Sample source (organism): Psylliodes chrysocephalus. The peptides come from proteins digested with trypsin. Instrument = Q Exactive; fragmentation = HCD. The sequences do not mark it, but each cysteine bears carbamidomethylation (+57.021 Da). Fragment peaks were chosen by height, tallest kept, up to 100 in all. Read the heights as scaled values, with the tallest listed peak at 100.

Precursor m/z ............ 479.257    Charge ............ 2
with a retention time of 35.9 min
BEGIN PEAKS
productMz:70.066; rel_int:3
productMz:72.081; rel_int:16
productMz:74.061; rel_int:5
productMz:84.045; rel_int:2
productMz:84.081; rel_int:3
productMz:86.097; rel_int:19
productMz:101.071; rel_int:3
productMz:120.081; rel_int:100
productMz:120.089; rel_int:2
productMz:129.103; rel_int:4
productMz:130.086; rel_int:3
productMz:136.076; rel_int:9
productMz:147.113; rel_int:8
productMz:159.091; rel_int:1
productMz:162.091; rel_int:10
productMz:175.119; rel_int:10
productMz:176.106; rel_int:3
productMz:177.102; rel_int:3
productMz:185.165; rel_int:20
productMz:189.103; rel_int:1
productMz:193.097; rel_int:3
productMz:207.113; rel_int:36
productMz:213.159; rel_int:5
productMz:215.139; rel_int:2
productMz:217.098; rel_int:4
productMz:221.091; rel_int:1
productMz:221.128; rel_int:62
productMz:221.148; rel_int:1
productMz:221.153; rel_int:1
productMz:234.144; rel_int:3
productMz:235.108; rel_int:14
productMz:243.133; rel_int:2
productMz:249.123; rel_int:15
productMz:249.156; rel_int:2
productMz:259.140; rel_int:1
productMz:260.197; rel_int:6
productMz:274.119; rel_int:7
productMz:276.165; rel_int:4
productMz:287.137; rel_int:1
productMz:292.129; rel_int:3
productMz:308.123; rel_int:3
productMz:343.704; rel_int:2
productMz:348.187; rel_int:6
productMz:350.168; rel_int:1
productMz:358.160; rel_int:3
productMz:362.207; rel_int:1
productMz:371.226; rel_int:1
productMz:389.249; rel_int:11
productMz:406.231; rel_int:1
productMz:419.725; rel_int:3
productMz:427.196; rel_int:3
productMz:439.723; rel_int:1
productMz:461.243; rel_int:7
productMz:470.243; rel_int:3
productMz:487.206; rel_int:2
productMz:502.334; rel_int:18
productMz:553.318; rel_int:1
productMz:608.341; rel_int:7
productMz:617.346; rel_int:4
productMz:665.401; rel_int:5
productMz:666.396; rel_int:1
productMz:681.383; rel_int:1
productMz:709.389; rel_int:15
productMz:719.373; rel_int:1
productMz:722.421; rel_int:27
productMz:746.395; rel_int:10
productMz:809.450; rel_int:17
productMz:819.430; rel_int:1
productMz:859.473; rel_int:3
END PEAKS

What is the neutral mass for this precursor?
Applying (m/z − 1.00728) × 2 yields 956.499 Da.

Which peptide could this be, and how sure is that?
TFTFLNSK
Reliability: 98%

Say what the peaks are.
* 120.081 = imm(F)
* 221.128 = a2
* 86.097 = imm(L/I)
* 709.389 = y6
* 249.123 = b2
* 147.113 = y1
* 608.341 = y5
* 348.187 = y3
* 74.061 = a1
* 129.103 = y1-H2O
* 130.086 = y1-NH3
* 84.081 = imm(K-NH3)
* 234.144 = y2
* 419.725 = y7-H2O++
* 362.207 = int. TFL
* 350.168 = b3
Likely interfering peptide: FSGYLLTR, charge 2, m/z 478.76; its peaks: y1 175.119, b2 235.108, y2 276.165, b3 292.129, y3 389.249, y4 502.334, y5 665.401, y6 722.421, y7 809.450